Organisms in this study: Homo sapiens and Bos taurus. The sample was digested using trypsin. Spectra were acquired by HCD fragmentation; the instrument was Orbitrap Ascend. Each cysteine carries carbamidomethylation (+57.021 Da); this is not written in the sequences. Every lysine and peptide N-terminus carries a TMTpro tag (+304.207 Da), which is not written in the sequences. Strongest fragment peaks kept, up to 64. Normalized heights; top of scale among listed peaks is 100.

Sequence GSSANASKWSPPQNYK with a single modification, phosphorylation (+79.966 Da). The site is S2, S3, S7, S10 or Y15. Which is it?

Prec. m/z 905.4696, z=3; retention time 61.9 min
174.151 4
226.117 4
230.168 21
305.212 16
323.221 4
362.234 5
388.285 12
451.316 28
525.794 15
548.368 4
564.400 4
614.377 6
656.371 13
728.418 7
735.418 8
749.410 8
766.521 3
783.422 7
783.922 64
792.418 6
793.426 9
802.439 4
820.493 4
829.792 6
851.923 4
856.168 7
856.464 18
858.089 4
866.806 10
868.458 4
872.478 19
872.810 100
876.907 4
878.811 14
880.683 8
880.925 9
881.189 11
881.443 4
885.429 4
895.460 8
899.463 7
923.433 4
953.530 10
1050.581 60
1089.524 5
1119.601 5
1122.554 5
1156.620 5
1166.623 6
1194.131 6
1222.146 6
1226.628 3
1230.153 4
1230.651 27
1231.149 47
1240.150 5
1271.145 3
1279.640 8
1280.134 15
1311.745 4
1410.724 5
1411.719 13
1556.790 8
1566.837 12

The observation of b8²⁺ at 656.371, b9²⁺ at 749.410 and b8 at 1311.745 is consistent with S10 and inconsistent with S7. Placement on S10 fits y6²⁺ at 525.794, y4 at 856.464 and y6 at 1050.581; placement on Y15 does not. For b8²⁺ at 656.371, b9²⁺ at 749.410 and b6 at 792.418, S10 gives a match and placement on S3 gives none. The position is S10, as in GSSANASKWS(ph)PPQNYK.

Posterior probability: 0.99
Assignments:
226.117,internal-PQ
305.212,whole tag
362.234,b1
451.316,y1
525.794,y6²⁺
614.377,y2
656.371,b8²⁺
728.418,y3
749.410,b9²⁺
783.922,b10-H3PO4²⁺
792.418,b6
856.464,y4
872.810,precursor-H3PO4³⁺
881.443,b11²⁺
899.463,precursor-H2O³⁺
953.530,y5
1050.581,y6
1119.601,y7-H3PO4
1311.745,b8
1566.837,b10-H3PO4